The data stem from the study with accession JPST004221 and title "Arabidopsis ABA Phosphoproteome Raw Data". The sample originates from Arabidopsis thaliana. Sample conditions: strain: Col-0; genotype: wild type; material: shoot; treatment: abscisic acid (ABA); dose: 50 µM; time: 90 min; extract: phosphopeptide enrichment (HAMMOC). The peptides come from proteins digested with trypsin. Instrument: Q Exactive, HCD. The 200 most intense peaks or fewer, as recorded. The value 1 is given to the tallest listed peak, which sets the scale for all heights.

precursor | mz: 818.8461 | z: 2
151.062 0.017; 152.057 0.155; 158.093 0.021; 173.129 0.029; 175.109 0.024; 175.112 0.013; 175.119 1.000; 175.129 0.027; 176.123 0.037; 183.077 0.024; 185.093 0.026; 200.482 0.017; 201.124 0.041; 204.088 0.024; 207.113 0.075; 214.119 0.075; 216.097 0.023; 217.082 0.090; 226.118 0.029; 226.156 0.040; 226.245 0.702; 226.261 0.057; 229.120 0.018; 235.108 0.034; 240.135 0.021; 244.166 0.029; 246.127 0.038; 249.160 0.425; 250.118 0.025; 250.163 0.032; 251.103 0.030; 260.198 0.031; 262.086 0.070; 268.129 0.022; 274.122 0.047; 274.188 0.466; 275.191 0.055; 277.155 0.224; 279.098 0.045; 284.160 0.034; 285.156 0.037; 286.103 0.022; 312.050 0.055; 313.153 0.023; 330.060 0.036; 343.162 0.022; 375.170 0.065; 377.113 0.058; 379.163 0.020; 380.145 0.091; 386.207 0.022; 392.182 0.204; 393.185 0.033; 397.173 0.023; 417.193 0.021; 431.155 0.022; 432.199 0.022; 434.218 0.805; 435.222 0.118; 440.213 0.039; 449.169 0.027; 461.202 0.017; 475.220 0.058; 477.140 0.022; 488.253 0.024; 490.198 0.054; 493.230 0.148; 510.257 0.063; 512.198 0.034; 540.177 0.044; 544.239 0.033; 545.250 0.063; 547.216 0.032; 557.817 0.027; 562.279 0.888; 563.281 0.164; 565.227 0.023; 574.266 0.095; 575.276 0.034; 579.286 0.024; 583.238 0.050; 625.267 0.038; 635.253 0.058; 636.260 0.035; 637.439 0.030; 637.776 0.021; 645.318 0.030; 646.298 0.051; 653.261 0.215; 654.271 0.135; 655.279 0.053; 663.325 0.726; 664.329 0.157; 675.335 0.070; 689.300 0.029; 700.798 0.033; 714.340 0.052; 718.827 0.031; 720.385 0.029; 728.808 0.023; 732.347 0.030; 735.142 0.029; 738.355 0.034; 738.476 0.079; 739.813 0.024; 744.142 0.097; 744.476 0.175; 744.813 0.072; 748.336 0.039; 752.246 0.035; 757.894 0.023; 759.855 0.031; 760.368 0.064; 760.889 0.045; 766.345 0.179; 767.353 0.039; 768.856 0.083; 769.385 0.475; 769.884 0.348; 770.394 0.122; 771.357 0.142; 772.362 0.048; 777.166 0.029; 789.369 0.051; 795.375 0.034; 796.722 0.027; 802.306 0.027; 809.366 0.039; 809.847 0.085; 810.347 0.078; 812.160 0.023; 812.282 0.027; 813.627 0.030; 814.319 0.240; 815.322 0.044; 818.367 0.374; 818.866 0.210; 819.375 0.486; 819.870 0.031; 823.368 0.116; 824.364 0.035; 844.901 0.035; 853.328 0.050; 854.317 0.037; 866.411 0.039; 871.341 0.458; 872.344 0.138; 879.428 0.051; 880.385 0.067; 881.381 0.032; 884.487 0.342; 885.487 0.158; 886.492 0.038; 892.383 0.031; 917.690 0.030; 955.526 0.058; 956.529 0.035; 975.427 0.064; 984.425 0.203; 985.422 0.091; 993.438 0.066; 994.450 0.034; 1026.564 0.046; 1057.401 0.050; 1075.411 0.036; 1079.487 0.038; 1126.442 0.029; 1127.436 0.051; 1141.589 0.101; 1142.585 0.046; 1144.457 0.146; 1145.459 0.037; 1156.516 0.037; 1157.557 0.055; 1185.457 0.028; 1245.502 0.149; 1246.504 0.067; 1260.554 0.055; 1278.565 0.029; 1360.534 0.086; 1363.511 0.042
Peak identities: 175.119: y1 | 562.279: y4 | 434.218: y3 | 663.325: y5 | 274.188: y2 | 871.341: y7 | 249.160: a2 | 814.319: y6 | 277.155: b2 | 653.261: b5 | 392.182: b3 | 984.425: y8 | 766.345: b6 | 563.281: y4 isotope | 664.329: y5 isotope | 1245.502: y10 | 493.230: b4 | 1144.457: y9 | 872.344: y7 isotope | 654.271: b5 isotope | 435.222: y3 isotope | 823.368: b7 | 985.422: y8 isotope | 380.145: internal-YDT | 217.082: internal-DT | 1360.534: y11 | 262.086: internal-TC[+57.0215] | 1246.504: y10 isotope | 375.170: internal-TC[+57.0215]I | 545.250: y4-17 | 635.253: b5-18 | 377.113: internal-DTC[+57.0215] | 475.220: b4-18 | 275.191: y2 isotope | 490.198: internal-DTC[+57.0215]I | 655.279: b5 2nd isotope | 646.298: y5-17 | 1127.436: y9-17 | 853.328: y7-18 | 1057.401: b9-18 | 274.122: internal-C[+57.0215]I | 279.098: internal-YD | 815.322: y6 isotope | 540.177: internal-YDTC[+57.0215] | 767.353: b6 isotope | 748.336: b6-18 | 246.127: internal-C[+57.0215]I-28 | 625.267: a5 | 1145.459: y9 isotope | 854.317: y7-17 | 176.123: y1 isotope | 1075.411: b9 | 636.260: b5-18 isotope | 738.355: a6 | 795.375: a7 | 393.185: b3 isotope | 250.163: a2 isotope | 645.318: y5-18 | 251.103: internal-YD-28 | 1126.442: y9-18 | 1185.457: b10-18 | 417.193: y3-17 | 158.093: y1-17
Proposed peptide: IYDTC[+57.0215]IGC[+47.9847]TQC[+57.0215]VR
Reliability: 0.90
Modified residues: carbamidomethylation on C5, trioxidation on C8 and carbamidomethylation on C11
Formula: C64H105N19O25S3
Calculated monoisotopic mass: 1635.6691 Da
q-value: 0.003
Protein match: Photosystem I iron-sulfur center (psaC, P62090)
Residues: 7-19
Protein's organism: Arabidopsis thaliana